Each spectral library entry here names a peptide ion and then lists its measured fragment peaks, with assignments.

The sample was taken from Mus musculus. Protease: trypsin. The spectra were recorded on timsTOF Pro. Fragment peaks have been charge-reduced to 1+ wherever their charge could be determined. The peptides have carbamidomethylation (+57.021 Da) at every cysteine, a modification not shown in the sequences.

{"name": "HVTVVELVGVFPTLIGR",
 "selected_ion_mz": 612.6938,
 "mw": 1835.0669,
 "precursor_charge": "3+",
 "mz_values": [1059.653, 999.446, 960.595, 960.542, 959.559, 935.544, 908.536, 902.557, 822.450, 809.277, 806.735, 803.480, 785.467, 778.447, 760.431, 742.761, 735.410, 692.477, 666.290, 665.347, 657.821, 656.405, 641.385, 639.382, 637.385, 637.358, 619.360, 614.429, 560.360, 559.351, 541.272, 536.315, 514.670, 509.322, 485.245, 459.308, 444.249, 442.269, 437.249, 420.129, 419.237, 379.238, 376.214, 322.155, 296.199, 237.131, 228.132, 215.109],
 "intensity_values": [7, 8, 11, 10, 24, 13, 10, 4, 16, 10, 4, 39, 5, 26, 4, 5, 13, 13, 8, 17, 4, 100, 11, 8, 8, 3, 24, 14, 12, 7, 5, 22, 4, 8, 9, 13, 14, 12, 11, 7, 11, 12, 5, 9, 19, 5, 14, 12],
 "assignment": ["", "", "", "", "y9", "", "", "y8", "", "", "", "y7", "y7-18", "b7", "b7-18", "", "", "", "", "b6", "", "y6", "", "y6-17", "", "a6", "", "", "", "y5", "", "b5", "", "", "", "", "", "", "b4", "", "b4-18", "", "", "", "", "b2", "", "y2-17"]}
Probability: 99%